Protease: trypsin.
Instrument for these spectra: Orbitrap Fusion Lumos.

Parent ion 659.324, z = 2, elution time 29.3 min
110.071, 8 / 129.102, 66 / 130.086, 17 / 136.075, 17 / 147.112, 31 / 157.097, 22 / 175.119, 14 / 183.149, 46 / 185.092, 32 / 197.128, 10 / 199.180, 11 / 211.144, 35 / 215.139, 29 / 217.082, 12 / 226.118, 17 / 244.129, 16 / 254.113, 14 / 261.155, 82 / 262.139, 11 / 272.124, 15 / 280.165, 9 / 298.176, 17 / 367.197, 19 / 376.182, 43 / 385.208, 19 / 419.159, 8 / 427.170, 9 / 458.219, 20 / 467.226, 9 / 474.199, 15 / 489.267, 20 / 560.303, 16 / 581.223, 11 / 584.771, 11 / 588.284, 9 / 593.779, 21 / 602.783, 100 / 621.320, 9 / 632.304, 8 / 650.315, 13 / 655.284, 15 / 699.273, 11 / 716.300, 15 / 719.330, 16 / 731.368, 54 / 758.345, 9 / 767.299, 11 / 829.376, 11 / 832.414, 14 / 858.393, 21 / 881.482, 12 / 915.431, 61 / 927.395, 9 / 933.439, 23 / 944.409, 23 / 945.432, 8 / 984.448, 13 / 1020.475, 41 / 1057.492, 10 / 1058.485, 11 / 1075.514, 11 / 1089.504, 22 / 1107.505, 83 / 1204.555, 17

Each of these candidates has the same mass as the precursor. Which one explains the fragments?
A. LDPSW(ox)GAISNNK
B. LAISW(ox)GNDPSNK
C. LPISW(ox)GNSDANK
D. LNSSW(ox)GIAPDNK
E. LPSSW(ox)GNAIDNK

Option E.

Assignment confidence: 90%
Assignments: y11²⁺ 602.783, y10 1107.505, y2 261.155, y1-H2O 129.102, y8-H2O 915.431, y7 731.368, a2 183.149, y3 376.182, y9 1020.475, b2 211.144, int. PS 185.092, y1 147.112, y8 933.439, int. PS-CO 157.097, y10-H2O 1089.504, y11-H2O²⁺ 593.779, y4 489.267, y8-H2O²⁺ 458.219, b4 385.208, b4-H2O 367.197, b3 298.176, y11 1204.555, y1-NH3 130.086, y2-NH3 244.129, y5 560.303, int. PSSW(ox) 474.199, int. PSS 272.124, int. PSS-H2O 254.113, p-H2O²⁺ 650.315, b8 829.376, b10 1057.492, y8²⁺ 467.226, b3-H2O 280.165, b7 758.345